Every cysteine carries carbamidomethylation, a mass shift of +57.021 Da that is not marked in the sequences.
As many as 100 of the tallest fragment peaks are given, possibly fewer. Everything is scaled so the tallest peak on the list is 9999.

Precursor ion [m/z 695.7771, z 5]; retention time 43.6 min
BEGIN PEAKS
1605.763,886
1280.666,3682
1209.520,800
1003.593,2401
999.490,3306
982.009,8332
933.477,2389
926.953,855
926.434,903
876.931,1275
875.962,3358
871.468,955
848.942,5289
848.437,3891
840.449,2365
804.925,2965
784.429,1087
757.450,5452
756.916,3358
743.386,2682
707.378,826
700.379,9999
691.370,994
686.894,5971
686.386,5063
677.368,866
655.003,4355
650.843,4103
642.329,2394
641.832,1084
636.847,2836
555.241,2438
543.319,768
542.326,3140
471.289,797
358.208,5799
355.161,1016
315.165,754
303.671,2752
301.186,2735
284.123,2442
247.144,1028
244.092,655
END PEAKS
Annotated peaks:
301.186  y3 +PGK
358.208  y4 +G
471.289  y5 +I
542.326  y6 +A
1280.666  y13
804.925  y16^2 +AEK
840.449  y17^2 +A
875.962  y18^2 +A
933.477  y19^2 +D
982.009  y20^2 +P
655.003  y20^3
642.329  b5
871.468  b7 +TK
650.843  b12^2
700.379  b13^2 +V
756.916  b14^2 +I
641.832  b12-18^2
691.370  b13-18^2
244.092  int. DQ
284.123  int. PDA
355.161  int. PDAA
555.241  int. PDAAAE
First choice: RLDQETKTASGIVIPDAAAEKPDQGEVLAIGPGK
Assignment confidence: fairly confident
PTMs: none; Chemical formula: C150H252N42O52; Precursor error: +3.6 ppm; Matched intensity: 58%; Bonds covered: 14 of 33; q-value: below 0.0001; Observed mass: 3473.849 Da

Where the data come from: The material is from Burkholderia sp. H5.7(2011). Recorded for this sample: strain: SRS-46; genome: SAMN08567954; material: cells; treatment: uranyl nitrate; dose: 1000 µM uranium; time: 1 day; medium: 4 M medium with 0.04% yeast extract. The protease here was trypsin. The mass spectrometer was Q Exactive.